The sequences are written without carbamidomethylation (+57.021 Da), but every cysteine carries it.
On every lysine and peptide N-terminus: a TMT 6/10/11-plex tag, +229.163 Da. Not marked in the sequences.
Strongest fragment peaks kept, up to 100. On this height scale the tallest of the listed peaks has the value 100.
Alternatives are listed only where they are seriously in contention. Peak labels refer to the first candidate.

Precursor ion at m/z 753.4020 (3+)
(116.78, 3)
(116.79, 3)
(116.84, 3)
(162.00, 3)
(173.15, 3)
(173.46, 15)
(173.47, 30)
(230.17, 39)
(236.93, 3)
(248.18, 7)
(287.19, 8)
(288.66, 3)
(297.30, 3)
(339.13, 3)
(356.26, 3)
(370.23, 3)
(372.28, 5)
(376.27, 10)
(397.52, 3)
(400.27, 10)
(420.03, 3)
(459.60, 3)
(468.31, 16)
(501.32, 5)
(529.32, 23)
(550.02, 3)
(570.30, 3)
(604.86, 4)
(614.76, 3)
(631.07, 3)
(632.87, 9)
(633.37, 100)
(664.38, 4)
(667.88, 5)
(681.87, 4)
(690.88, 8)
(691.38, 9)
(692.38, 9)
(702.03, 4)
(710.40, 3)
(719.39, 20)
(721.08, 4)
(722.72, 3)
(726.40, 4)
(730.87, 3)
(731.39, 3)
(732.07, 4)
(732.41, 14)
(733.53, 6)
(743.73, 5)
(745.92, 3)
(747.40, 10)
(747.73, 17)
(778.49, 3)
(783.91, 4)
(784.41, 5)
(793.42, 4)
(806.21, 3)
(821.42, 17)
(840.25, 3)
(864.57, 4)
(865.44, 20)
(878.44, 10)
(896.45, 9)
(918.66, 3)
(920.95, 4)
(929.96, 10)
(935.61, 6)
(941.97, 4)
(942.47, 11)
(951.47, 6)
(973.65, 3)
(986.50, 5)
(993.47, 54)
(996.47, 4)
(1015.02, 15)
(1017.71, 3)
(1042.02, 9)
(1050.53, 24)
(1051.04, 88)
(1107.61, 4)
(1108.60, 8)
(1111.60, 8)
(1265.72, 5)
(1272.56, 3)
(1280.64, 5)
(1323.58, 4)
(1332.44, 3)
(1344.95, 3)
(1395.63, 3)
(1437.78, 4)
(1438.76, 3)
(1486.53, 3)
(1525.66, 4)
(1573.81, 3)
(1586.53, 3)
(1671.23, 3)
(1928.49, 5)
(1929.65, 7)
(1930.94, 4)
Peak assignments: 633.37: y8++, 993.47: b7, 230.17: intact tag, 529.32: b3, 865.44: y12++, 719.39: y10++, 747.73: precursor-NH3+++, 821.42: b5, 468.31: y4++, 376.27: y1, 747.40: precursor-H2O+++, 929.96: y13++, 878.44: b6, 400.27: b2, 692.38: b4, 691.38: y9++ iso1, 690.88: y9++, 287.19: b1, 733.53: y2, 935.61: y4, 501.32: a3, 1265.72: y8, 372.28: a2, 986.50: y14++, 681.87: y9-H2O++, 783.91: y11++, 1525.66: b13, 1323.58: b11, 1437.78: y10, 941.97: b14++, 604.86: y7++, 664.38: a4, 864.57: y3, 920.95: y13-H2O++
Best match: GIEYEGN[+0.9840]GGSEAMKK
Estimated confidence: 0.99
Modified residues: deamidation on N7; Chemical formula: C89[13C]12H163N20[15N]3O32S; Calculated mass: 2257.1869 Da; Error: -1.2 ppm; Intensity explained: 52%; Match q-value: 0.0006; Species: Chaetomium thermophilum; Precursor neutral mass: 2257.184 Da; Residues the ladder does not order: G9-E11

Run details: The sample was prepared from Thermochaetoides thermophila. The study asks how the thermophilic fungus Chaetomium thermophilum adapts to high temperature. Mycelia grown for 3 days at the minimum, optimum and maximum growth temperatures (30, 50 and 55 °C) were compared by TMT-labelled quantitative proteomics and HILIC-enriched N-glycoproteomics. Conditions of this sample: strain: CGMCC 3.17990; material: mycelium; medium: CCM medium; time: 3 days growth; temperature: 30, 50 and 55 °C mixed in one TMT set; fraction: 9. Peptides were generated by digestion with trypsin. MS2 spectra: HCD, acquired on Q Exactive Plus.